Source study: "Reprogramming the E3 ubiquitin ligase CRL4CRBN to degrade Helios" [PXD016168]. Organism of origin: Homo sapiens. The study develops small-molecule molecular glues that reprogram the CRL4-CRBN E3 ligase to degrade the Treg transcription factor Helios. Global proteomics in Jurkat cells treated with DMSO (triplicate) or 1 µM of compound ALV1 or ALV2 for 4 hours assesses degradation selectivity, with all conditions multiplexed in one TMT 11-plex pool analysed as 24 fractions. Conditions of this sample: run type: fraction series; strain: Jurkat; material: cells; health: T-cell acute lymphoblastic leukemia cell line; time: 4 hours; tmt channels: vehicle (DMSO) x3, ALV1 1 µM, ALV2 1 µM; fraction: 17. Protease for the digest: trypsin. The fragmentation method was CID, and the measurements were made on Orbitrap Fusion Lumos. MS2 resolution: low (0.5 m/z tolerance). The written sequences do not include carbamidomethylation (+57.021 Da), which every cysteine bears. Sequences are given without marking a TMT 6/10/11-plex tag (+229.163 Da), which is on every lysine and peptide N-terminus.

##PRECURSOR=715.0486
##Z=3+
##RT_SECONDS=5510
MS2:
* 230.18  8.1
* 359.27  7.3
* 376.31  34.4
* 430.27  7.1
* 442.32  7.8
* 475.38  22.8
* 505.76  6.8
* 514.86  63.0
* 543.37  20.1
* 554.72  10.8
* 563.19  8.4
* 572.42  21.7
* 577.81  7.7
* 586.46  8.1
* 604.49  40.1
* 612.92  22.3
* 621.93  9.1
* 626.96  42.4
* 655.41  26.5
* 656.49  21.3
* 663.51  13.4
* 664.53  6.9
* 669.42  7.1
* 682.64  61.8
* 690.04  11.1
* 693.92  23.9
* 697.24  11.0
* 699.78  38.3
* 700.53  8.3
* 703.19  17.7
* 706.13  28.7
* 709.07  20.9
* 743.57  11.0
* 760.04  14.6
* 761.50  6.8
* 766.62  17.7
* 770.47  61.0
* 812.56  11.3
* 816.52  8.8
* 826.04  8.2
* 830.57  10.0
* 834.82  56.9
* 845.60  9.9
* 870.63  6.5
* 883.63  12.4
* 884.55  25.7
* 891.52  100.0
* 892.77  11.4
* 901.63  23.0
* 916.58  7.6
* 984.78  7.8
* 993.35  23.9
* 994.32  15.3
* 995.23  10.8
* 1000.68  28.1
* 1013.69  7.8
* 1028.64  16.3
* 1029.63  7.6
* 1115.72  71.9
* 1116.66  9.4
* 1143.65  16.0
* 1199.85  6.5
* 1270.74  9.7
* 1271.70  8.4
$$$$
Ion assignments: y1 at 376.31, y2 at 475.38, y3 at 604.49, y6 at 891.52, y7 at 1028.64, y7 2+ at 514.86, y8 at 1143.65, y8 2+ at 572.42, y9 2+ at 621.93, b1 at 359.27, b2 at 430.27, b3 at 543.37, b5 at 743.57, b6 at 830.57, b7 at 901.63, b8 at 1000.68, b9 at 1115.72, b10 2+ at 626.96, b11 2+ at 655.41, b13 2+ at 770.47, b14 2+ at 834.82, y3-H2O at 586.46, y5-H2O at 816.52, y9-H2O 2+ at 612.92, b6-H2O at 812.56, b7-H2O at 883.63, b13-H2O 2+ at 761.50, b14-H2O 2+ at 826.04, p-H2O 3+ at 709.07, y7 13C at 1029.63, b9 13C at 1116.66
Assignment: EALLSSAVDHGS[+27.9949]DEVK (85%)
Mods: formylation on S12 | Molecular formula: C86[13C]8H153N21[15N]2O33 | Calculated monoisotopic mass: 2142.1210 Da | Matched intensity: 62% | Backbone bonds with an ion: 13 of 15 | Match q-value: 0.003 | From protein: T-complex protein 1 subunit beta (CCT2, P78371) | Protein's organism: Homo sapiens | Measured neutral mass: 2142.124 Da | Order not shown by the fragments: L4-S5, S12-D13